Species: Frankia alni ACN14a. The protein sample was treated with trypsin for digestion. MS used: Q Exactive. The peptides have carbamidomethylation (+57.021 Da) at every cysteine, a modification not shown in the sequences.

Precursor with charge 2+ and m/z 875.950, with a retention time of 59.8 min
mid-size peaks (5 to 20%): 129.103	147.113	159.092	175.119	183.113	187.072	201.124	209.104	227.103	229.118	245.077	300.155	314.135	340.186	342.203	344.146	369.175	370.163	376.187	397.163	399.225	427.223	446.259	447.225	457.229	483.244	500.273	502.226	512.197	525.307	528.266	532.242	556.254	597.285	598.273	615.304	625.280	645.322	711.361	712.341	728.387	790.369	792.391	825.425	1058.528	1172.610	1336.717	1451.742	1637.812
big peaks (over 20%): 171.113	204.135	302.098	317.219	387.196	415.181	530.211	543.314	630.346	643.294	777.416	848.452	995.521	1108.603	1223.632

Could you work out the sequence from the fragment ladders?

Since the precursor at m/z 875.950 has charge 2+, its neutral mass is 1749.885 Da.

y ions read from the C-terminal end; the starting point is water plus a proton (19.018):
y1 147.113: +128.095 = K
y2 204.135: +57.022 = G
y3 317.219: +113.084 = L/I
y4 446.259: +129.040 = E
y5 543.314: +97.055 = P
y6 630.346: +87.032 = S
y7 777.416: +147.070 = F
y8 848.452: +71.036 = A
y9 995.521: +147.069 = F
y10 1108.603: +113.082 = L/I
y11 1223.632: +115.029 = D
y12 1336.717: +113.085 = L/I
y13 1451.742: +115.025 = D
y 1637.812: +186.070 = a gap that could be W, or A + D, or E + G
Intact peptide (MH+) less the final y ion: 113.08 = L/I

Beginning at a proton (1.007), read the b ions from the N-terminus:
b2 171.113: +170.106 = a gap that could be A + V, or G + L/I
b3 300.155: +129.042 = E
b4 415.181: +115.026 = D
b5 528.266: +113.085 = L/I
b6 643.294: +115.028 = D

Across the two ladders, b 171.113 to the complement of y 1637.812: 57.02 = G

Peptide match IGEDLDLFAFSPEIGK; calc. mass 1749.883 Da. The steps do not tell L from I, so the letters chosen there are not shown by the ladders.

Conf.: 99%
Assignments:
y5: 543.314
y9: 995.521
y8: 848.452
y6: 630.346
b4: 415.181
y11: 1223.632
y7: 777.416
internal GED: 302.098
y2: 204.135
y3: 317.219
y10: 1108.603
b6: 643.294
b2: 171.113
internal PE: 227.103
internal DLD: 344.146
internal DL: 229.118
internal PEI: 340.186
a5: 500.273
b3: 300.155
internal GE: 187.072
b6-H2O: 625.280
internal DL-CO: 201.124
a6: 615.304
internal SPE: 314.135
y12: 1336.717
b5: 528.266
y1-H2O: 129.103
internal LDL: 342.203
y13: 1451.742
internal DLDL: 457.229
internal ED: 245.077
y5-H2O: 525.307
internal DLFA: 447.225
internal SPEI: 427.223
internal DLF: 376.187
y1: 147.113
y15: 1637.812
y4: 446.259
Apparently also in the isolation window: AHAEFGVLPWSNAAISGWILDPDR (3+), giving y1 175.119, b2 209.104, y3 387.196, y4 502.226, b5 556.254, b7 712.341, b8 825.425, y9 1058.528